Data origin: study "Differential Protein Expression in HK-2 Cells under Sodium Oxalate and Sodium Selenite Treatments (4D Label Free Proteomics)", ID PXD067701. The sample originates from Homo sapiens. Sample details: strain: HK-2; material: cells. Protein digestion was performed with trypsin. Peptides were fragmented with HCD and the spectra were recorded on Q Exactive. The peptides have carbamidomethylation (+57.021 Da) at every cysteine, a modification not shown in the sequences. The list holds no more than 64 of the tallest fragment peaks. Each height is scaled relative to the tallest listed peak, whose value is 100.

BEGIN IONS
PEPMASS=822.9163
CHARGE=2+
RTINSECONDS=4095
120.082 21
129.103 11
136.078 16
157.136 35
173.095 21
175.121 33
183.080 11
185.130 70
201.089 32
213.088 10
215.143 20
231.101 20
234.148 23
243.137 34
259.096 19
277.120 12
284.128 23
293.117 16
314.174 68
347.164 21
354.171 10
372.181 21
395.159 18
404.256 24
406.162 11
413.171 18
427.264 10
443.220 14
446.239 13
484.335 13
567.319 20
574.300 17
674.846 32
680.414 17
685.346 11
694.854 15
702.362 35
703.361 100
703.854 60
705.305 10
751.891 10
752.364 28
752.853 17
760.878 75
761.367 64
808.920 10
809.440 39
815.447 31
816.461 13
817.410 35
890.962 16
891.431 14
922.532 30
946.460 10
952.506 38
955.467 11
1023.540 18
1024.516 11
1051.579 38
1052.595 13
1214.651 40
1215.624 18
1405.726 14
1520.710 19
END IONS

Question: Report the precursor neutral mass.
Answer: (m/z − 1.00728) × 2 = 1643.818 Da.

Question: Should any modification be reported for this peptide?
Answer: No.

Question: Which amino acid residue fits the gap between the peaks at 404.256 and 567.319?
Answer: The gap is 163.063, which matches tyrosine (Y), residue mass 163.063.

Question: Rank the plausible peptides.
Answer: EATEYEIELYGISK (very strong)

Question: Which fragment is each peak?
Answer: 129.10 y1-H2O, 136.08 imm. Y, 173.10 a2, 183.08 b2-H2O, 201.09 b2, 234.15 y2, 284.13 b3-H2O, 354.17 internal EIE-H2O, 372.18 internal EIE, 404.26 y4, 413.17 b4-H2O, 567.32 y5, 680.41 y6, 809.44 y7, 922.53 y8, 1051.58 y9, 1214.65 y10

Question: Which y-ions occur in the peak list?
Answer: y2, y4, y5, y6, y7, y8, y9 and y10.